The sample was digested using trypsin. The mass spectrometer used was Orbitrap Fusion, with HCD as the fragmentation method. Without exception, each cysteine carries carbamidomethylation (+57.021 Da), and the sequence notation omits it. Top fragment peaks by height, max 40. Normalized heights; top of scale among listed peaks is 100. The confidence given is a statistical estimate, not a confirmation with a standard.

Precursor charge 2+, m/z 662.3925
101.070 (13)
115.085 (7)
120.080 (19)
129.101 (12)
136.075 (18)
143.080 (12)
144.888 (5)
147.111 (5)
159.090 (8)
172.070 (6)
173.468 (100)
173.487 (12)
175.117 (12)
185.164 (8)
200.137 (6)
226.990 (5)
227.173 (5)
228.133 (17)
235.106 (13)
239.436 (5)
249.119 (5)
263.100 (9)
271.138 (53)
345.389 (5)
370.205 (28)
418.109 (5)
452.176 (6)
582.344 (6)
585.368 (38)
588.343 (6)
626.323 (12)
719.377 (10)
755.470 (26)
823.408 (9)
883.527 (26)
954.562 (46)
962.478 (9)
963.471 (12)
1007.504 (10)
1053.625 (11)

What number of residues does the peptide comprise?
12 residues.

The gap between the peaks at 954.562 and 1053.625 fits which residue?
The distance between the peaks is 99.063, which fits the residue mass of valine (V), 99.068.

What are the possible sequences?
(carb)-VQVAQGIPVTLR, 0.90

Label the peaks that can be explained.
175.117 (y(1)); 585.368 (y(5)); 755.470 (y(7)); 883.527 (y(8)); 954.562 (y(9)); 1053.625 (y(10)); 143.080 (b(1)); 271.138 (b(2)); 370.205 (b(3)); 626.323 (b(6)); 582.344 (y(11)-H2O++); 115.085 (a(1)); 200.137 (int QV-CO); 228.133 (int QV); 101.070 (Q immonium)